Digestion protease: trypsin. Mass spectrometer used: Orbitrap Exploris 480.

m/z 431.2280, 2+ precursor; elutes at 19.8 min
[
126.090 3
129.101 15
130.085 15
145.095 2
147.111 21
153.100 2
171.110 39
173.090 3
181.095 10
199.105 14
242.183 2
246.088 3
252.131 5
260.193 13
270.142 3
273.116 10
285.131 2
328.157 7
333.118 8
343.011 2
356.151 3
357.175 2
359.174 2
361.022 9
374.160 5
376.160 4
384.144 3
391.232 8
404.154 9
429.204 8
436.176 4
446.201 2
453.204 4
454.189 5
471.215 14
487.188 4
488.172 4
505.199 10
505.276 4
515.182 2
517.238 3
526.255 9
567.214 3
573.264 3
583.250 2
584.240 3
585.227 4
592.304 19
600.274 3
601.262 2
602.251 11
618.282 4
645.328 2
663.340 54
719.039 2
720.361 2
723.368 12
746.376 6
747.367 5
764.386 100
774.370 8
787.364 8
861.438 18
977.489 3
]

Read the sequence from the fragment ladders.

The precursor is at m/z 431.2280, its charge is 2+, and its neutral mass is 860.441 Da.

y ions: C-terminus first, starting mass water plus a proton (19.018):
y1 147.111: +128.093 = K
y2 260.193: +113.082 = L/I
y3 391.232: +131.039 = M
y4 505.276: +114.044 = N
y5 592.304: +87.028 = S
y6 663.340: +71.036 = A
y7 764.386: +101.046 = T
What is left from the last y ion to MH+: 97.06 = P

b series, read from the N-terminus, beginning at a proton (1.007):
b2 199.105: +198.098 = possibly P + T (order not shown)
b3 270.142: +71.037 = A
b4 357.175: +87.033 = S
b5 471.215: +114.040 = N
b6 602.251: +131.036 = M
Whole peptide (MH+, less water) minus the last b ion: 241.19 = possibly K + L/I (order not shown)

The match is the peptide PTASNMLK. Its calculated mass is 860.443 Da. These steps cannot tell L from I.

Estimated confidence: 0.99
Peak assignments:
y1-H2O 129.101
y1-NH3 130.085
TA-CO internal 145.095
y1 147.111
a2 171.110
TA internal 173.090
b2-H2O 181.095
b2 199.105
y2-H2O 242.183
NM internal 246.088
b3-H2O 252.131
y2 260.193
b3 270.142
ASN internal 273.116
SNM internal 333.118
b4 357.175
TASN internal 374.160
y3 391.232
ASNM internal 404.154
SNML internal 446.201
b5-H2O 453.204
b5-NH3 454.189
b5 471.215
y4 505.276
b6-H2O 584.240
b6-NH3 585.227
y5 592.304
b6 602.251
y6-H2O 645.328
y6 663.340
y7-H2O 746.376
y7-NH3 747.367
y7 764.386
parent 861.438